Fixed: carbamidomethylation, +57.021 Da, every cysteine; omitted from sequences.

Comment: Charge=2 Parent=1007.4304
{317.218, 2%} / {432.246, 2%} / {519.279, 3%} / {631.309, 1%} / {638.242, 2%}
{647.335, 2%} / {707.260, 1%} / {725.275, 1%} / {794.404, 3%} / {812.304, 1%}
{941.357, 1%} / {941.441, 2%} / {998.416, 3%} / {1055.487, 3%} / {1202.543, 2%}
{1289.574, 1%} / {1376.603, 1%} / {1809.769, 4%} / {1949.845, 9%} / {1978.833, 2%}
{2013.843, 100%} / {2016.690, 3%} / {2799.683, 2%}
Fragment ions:
2013.843 prec
1809.769 y17
794.404 y7
519.279 y5
1055.487 y9
998.416 prec-H2O 2+
647.335 y6
638.242 b7
941.441 y8
432.246 y4
317.218 y3
1202.543 y10
1376.603 y12
725.275 b8
941.357 b10-H2O
1289.574 y11
707.260 b8-H2O
812.304 b9
Hits:
1) FGSSGSDSSFNM(ox)FQSDLGK (almost certain, 99%)
Share of listed intensity explained: 89%; Bond coverage: 11 of 18; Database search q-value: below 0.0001

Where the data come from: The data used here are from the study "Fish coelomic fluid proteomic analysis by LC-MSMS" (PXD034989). The study characterises the proteome of rainbow trout coelomic fluid and looks for proteins that explain why salmonid eggs stay viable after ovulation. Coelomic fluid from three salmonid species was compared with ovarian fluid from non-salmonid fishes. Rainbow trout coelomic fluid was also fractionated by gel filtration and anion exchange, and the fractions that preserved egg viability were analysed. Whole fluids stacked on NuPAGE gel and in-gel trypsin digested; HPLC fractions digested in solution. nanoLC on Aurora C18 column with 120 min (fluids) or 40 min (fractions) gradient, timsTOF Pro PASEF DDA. Proteins were digested with trypsin. MS used: timsTOF Pro.